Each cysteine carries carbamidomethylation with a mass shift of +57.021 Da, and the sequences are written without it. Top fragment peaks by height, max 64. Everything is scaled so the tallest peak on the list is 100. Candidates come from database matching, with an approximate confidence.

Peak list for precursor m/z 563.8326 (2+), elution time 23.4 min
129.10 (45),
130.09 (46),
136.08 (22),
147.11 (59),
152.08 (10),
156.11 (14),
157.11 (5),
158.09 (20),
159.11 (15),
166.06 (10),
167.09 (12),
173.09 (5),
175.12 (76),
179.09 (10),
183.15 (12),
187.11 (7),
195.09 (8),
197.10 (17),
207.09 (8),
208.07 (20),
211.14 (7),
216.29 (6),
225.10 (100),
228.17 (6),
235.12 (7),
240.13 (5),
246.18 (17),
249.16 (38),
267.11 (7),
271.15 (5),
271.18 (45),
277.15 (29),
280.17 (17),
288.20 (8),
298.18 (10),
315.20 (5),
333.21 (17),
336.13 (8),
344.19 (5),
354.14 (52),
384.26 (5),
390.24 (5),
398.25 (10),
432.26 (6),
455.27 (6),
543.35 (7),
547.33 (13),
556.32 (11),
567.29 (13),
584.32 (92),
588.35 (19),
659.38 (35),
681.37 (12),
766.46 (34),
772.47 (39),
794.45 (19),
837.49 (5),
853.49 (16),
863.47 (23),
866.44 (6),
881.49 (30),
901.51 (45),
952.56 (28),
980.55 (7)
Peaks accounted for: 147.11: y1 +K, 246.18: y2 +V, 333.21: y3 +S, 543.35: y5 +PI, 398.25: b3 +RLQ, 455.27: b4 +G, 584.32: b5 +E, 681.37: b6 +P, 794.45: b7 +I, 881.49: b8 +S, 980.55: b9 +V, 129.10: y1-H2O, 130.09: y1-NH3, 228.17: y2-H2O, 315.20: y3-H2O, 567.29: b5-NH3, 863.47: b8-H2O, 556.32: a5, 766.46: a7, 853.49: a8, 952.56: a9, 280.17: int PIS-H2O, 298.18: int PIS
Top hit: RLQGEPISVK [0.99]
Formula: C49H87N15O15; Calculated monoisotopic mass: 1125.6506 Da; Precursor mass error: +0.0 ppm; Backbone bonds with an ion: 7 of 9; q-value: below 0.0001; Order not fixed by the main ion series: R1-Q3

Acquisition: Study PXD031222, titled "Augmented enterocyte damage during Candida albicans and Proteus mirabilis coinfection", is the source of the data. Organisms in this study: Candida albicans and Proteus mirabilis HI4320. Proteolysis: trypsin. Instrument = Q Exactive HF.